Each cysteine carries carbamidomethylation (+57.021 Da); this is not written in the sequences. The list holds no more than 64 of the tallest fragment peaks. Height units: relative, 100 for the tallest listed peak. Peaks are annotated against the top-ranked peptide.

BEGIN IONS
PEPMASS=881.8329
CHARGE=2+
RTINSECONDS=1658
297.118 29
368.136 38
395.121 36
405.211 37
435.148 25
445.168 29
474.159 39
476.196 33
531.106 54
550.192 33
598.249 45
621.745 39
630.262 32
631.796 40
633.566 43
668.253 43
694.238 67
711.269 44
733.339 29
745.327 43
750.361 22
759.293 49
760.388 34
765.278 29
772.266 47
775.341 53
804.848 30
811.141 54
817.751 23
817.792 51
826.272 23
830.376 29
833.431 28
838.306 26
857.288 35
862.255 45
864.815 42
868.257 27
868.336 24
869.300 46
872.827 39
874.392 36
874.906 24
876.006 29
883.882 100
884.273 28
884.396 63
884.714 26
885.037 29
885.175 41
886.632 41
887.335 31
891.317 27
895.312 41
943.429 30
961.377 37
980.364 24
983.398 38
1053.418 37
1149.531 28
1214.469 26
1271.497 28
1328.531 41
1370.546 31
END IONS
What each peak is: 435.148 = b(4), 474.159 = b(5)-H2O, 694.238 = b(7)-H2O, 765.278 = b(8)-H2O, 872.827 = precursor-H2O++, 980.364 = y(8), 1214.469 = y(10), 1271.497 = y(11), 1328.531 = y(12)
Best hit: TSDMGGYATCHDFTEA (confidence 80%)

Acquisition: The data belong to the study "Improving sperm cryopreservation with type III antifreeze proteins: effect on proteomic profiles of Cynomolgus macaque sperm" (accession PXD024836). Peptides were produced with trypsin as the protease. The instrument was timsTOF Pro.